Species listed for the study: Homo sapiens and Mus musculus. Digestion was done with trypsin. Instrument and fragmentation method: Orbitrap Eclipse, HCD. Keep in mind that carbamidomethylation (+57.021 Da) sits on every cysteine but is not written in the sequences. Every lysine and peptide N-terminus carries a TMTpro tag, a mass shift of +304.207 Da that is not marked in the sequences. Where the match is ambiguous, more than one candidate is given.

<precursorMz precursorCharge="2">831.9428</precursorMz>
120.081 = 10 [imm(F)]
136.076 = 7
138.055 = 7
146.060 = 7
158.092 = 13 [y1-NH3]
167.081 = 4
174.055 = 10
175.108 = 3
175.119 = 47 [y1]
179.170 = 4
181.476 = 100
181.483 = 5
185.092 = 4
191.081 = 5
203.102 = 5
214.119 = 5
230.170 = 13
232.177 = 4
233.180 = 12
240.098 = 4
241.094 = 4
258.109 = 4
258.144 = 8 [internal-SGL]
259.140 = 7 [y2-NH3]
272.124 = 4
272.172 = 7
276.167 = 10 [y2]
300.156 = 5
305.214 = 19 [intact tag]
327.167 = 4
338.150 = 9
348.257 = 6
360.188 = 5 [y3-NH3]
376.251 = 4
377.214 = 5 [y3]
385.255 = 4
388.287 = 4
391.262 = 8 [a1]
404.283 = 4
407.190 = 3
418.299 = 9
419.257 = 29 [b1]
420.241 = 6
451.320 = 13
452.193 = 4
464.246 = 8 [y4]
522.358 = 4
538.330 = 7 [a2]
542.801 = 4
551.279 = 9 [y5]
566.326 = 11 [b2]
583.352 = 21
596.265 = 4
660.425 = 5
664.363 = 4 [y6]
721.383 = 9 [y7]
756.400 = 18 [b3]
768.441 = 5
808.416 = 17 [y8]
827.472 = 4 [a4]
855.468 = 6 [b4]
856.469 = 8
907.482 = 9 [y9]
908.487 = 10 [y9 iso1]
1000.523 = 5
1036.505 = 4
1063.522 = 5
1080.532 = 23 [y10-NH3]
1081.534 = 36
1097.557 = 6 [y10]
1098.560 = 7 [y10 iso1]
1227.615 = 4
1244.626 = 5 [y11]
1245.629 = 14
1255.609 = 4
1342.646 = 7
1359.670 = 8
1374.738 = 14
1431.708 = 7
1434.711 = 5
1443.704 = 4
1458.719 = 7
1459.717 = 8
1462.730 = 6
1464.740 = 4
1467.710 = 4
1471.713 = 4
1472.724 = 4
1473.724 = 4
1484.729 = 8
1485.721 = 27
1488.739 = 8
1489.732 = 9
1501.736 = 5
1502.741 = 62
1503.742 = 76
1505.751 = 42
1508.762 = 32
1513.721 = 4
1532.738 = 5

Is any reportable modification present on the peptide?
Yes, it carries oxidation to kynurenine on W3.

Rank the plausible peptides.
NFW[+3.9949]VSGLSSTTR
Chance of being right: 0.90
Also possible: none close

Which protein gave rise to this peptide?
Scaffold attachment factor B1 (SAFB, Q15424, Homo sapiens), residues 407 to 418 (other genes whose proteins hold it: 1).

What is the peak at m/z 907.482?
The identity of the m/z 907.482 peak is y9: the last 9 residues (VSGLSSTTR), charge 1+.

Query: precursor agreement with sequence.
By calculation the m/z is 831.9422, which means an error of +0.8 ppm.